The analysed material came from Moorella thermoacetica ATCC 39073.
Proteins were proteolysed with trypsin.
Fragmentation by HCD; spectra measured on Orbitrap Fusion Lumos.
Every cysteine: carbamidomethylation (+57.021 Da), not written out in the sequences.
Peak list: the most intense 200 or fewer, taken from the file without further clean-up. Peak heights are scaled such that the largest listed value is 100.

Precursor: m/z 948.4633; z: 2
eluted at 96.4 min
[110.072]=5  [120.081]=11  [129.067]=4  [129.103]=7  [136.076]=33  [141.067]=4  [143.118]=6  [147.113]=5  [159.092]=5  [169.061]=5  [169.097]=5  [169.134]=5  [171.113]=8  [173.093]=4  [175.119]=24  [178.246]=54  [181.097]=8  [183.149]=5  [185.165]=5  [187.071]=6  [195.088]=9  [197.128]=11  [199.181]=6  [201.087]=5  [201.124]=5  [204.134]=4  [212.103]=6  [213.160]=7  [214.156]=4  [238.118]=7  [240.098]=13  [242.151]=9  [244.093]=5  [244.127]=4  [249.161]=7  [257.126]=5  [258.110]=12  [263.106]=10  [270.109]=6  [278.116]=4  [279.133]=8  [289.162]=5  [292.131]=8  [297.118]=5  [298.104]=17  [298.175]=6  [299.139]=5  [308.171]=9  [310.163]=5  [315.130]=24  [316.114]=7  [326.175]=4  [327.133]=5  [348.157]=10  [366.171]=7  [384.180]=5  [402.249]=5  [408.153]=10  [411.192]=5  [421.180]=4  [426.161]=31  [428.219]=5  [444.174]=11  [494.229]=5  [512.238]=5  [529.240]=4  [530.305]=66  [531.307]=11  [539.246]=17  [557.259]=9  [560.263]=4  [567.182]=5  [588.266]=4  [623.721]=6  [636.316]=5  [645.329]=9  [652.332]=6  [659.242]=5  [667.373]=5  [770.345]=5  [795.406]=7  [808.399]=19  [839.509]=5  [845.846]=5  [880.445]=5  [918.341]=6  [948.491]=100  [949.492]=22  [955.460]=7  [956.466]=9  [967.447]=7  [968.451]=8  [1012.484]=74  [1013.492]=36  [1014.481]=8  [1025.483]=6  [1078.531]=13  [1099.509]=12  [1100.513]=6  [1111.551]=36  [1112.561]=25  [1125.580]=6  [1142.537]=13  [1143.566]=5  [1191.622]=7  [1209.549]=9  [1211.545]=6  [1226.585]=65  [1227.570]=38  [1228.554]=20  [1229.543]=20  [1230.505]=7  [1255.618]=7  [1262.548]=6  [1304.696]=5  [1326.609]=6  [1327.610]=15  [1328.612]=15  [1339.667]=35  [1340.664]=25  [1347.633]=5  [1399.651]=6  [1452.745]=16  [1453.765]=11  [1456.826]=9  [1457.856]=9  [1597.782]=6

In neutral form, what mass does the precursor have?
1894.912 Da. Working: subtract the proton mass 1.00728 from the m/z, then multiply by 2.

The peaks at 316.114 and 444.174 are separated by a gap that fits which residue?
The separation is 128.060, consistent with glutamine (Q) at residue mass 128.059.

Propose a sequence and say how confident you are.
- EGEQLLDVGFYN(+0.98)GAINR | 99%

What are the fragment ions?
120.081 [F immonium], 129.067 [internal-GA], 136.076 [Y immonium], 169.061 [b2-H2O+], 175.119 [y1+], 187.071 [b2+], 214.156 [internal-QL-CO], 240.098 [internal-EQ-H2O], 242.151 [internal-QL], 244.093 [internal-N(+0.98)GA], 258.110 [internal-EQ], 289.162 [y2+], 297.118 [internal-GEQ-H2O], 298.104 [b3-H2O+], 315.130 [internal-GEQ], 316.114 [b3+], 402.249 [y3+], 426.161 [b4-H2O+], 444.174 [b4+], 530.305 [y5+], 531.307 [y5+ M+1], 539.246 [b5-H2O+], 557.259 [b5+], 645.329 [y6+], 652.332 [b6-H2O+], 808.399 [y7+], 955.460 [y8+], 1012.484 [y9+], 1013.492 [y9+ M+1], 1111.551 [y10+], 1112.561 [y10+ M+1], 1209.549 [y11-NH3+], 1226.585 [y11+], 1339.667 [y12+], 1340.664 [y12+ M+1], 1452.745 [y13+]